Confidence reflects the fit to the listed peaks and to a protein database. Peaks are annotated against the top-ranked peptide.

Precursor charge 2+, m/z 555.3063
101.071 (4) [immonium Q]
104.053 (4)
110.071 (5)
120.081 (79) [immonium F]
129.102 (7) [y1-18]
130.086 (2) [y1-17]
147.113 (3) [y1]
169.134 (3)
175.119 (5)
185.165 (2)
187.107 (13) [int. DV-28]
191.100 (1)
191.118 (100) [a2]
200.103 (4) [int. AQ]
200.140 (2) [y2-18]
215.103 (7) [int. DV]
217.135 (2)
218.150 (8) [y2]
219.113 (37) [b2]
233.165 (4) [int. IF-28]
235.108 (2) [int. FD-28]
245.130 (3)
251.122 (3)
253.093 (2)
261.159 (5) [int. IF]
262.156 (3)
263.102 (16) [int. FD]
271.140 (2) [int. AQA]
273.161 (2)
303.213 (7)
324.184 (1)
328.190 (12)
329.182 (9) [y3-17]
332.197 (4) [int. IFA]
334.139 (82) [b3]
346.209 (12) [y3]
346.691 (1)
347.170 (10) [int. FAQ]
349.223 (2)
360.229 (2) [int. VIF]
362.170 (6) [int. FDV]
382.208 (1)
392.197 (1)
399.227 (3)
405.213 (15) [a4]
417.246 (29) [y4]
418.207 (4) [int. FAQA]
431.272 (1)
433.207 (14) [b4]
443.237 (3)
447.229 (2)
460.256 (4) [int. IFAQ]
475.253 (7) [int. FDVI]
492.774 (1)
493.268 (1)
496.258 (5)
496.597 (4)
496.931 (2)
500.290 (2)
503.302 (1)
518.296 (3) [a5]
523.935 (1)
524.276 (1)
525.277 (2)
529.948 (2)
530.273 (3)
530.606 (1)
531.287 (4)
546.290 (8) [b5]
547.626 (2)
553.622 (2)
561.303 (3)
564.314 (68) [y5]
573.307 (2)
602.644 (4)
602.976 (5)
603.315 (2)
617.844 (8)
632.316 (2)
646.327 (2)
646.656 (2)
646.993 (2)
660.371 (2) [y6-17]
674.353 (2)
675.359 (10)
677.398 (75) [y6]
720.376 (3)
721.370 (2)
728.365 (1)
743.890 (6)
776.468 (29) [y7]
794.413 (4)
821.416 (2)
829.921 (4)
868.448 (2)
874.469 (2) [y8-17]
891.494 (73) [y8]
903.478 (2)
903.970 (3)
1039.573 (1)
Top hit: AFDVIFAQAK (almost certain, 99%)
Mods: none
Molecular formula: C53H80N12O14
Calculated mass: 1108.5917 Da
Error: +5.7 ppm
Intensity explained: 81%
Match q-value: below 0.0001
Measured neutral mass: 1108.598 Da
Order taken from the database: A1-F2

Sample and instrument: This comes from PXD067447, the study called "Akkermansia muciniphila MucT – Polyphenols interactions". The sample originates from Akkermansia muciniphila ATCC BAA-835. Sample details: strain: MucT (ATCC BAA-835); material: cells; medium: basal medium; treatment: vehicle control; time: 21 h. Proteins were proteolysed with trypsin. Instrument: Orbitrap Exploris 480 (fragmentation by HCD).